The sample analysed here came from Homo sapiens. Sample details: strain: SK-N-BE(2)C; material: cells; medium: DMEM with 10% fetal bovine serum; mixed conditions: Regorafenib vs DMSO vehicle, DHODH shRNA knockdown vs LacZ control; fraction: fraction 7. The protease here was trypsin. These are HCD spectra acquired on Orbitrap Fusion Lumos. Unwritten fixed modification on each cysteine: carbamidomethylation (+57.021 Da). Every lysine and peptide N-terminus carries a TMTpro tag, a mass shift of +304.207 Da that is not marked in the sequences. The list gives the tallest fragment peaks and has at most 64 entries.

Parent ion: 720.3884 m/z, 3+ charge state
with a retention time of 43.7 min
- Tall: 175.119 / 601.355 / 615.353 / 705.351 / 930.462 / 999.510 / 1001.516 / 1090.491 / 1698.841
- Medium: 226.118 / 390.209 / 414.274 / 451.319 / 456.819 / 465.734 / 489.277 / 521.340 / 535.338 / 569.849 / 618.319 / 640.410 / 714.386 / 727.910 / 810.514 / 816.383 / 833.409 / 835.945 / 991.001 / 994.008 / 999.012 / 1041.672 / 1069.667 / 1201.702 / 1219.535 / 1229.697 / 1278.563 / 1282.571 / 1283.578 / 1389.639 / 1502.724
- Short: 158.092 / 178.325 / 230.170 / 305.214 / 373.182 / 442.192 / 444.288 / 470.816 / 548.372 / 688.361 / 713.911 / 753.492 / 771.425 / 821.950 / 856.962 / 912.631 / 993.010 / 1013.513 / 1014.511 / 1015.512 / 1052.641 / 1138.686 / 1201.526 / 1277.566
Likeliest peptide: RPVLGLECPQSEVSGAR - very strong
Mods: only the fixed ones
Source protein: Single-strand selective monofunctional uracil DNA glycosylase (SMUG1, Q53HV7)
Measured neutral mass: 2158.143 Da
Fragment assignments: 175.12: y1, 390.21: y4, 489.28: y5, 618.32: y6, 705.35: y7, 833.41: y8, 930.46: y9, 465.73: y9^2, 1090.49: y10, 1219.54: y11, 1389.64: y13, 1502.72: y14, 1698.84: y16, 414.27: b5^2, 470.82: b6^2, 1069.67: b7, 535.34: b7^2, 1229.70: b8, 615.35: b8^2, 727.91: b10^2, 771.43: b11^2, 835.95: b12^2, 158.09: y1-17, 373.18: y4-17, 816.38: y8-17, 1201.53: y11-18, 640.41: b3-17, 753.49: b4-17, 810.51: b5-17, 1052.64: b7-17, 1041.67: a7, 1201.70: a8, 714.39: p-18^3, 226.12: internal-PQ, 442.19: internal-PQSE, 305.21: cleaved tag